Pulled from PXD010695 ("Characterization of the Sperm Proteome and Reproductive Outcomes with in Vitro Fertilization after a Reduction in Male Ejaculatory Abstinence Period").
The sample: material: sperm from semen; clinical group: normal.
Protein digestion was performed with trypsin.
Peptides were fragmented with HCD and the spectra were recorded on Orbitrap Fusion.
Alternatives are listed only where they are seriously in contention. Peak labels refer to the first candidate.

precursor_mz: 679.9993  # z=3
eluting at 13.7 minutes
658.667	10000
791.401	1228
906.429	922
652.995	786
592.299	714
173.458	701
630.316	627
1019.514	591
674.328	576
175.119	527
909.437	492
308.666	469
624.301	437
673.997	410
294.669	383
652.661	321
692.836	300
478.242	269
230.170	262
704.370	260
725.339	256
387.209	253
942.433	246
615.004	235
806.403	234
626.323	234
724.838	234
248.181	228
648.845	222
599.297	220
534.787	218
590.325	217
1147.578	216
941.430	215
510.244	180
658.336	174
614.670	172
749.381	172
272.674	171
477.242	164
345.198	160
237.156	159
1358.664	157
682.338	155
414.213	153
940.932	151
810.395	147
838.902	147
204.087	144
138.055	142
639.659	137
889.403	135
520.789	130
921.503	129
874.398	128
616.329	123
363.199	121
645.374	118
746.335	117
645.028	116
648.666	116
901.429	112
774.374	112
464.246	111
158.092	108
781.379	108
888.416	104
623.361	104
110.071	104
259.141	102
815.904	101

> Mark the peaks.
ion	m/z
y1	175.119
y3	363.199
y4	477.242
y5	590.325
y6	704.370
y7	791.401
y8	906.429
y9	1019.514
y10	1147.578
b1	345.198
b3	616.329
b3 2+	308.666
b6 2+	510.244
b8 2+	624.301
b10 2+	724.838
b11 2+	781.379
y1-NH3	158.092
y2-NH3	259.141
y7-NH3	774.374
y8-H2O	888.416
y8-NH3	889.403
y12-CH4SO	1358.664
b3-NH3	599.297
b4-NH3	746.335
b5-NH3	874.398
p-CH4SO 3+	658.667
p-H2O 3+	673.997
p-NH3 3+	674.328
whole tag	230.170
b10 2+ isotope	725.339

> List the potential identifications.
[+229.1629]-DRDM[+15.9949]QQLDSNLNSTR (very high)

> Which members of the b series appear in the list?
b1, b3, b6, b8, b10 and b11.

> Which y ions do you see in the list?
y1, y3, y4, y5, y6, y7, y8, y9 and y10.

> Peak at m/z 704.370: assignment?
Identity of m/z 704.370: y6 - the last 6 residues (NLNSTR), charge 1+.